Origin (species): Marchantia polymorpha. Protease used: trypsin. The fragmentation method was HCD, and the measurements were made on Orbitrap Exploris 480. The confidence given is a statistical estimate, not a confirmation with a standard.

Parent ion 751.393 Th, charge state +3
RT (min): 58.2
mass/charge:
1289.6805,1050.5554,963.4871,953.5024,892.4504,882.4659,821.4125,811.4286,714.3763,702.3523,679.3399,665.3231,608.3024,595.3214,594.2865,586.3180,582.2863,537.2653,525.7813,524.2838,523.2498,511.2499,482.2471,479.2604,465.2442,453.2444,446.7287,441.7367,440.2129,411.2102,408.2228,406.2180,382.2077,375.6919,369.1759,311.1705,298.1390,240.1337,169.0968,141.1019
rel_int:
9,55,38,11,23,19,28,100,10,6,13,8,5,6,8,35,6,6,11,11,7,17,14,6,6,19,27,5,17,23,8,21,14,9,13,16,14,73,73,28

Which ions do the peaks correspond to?
y9 at 811.4286, internal-AAP at 240.1337, b2 at 169.0968, y12 at 1050.5554, b12 at 963.4871, y6 at 586.3180, a2 at 141.1019, b10 at 821.4125, b11 at 892.4504, y9^2+ at 406.2180, internal-PAAAAA at 453.2444, y10 at 882.4659, b5 at 440.2129, b6 at 511.2499, internal-AAAP at 311.1705, internal-PAAAA at 382.2077, b3 at 298.1390, b4 at 369.1759, b8 at 679.3399, y11 at 953.5024, y12^2+ at 525.7813, y8 at 714.3763, y15 at 1289.6805, internal-PAAPA at 408.2228, internal-PGAPAE at 523.2498, internal-PAAPGA at 465.2442, internal-PEAAAP at 537.2653, internal-PAAPAA at 479.2604, b7 at 608.3024, y10^2+ at 441.7367

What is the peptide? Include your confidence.
APEAAAPAAAAAPAAPAAPGAPAEAAK, very strong

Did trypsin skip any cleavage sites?
No.

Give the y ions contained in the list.
y6, y8, y9, y10, y11, y12 and y15.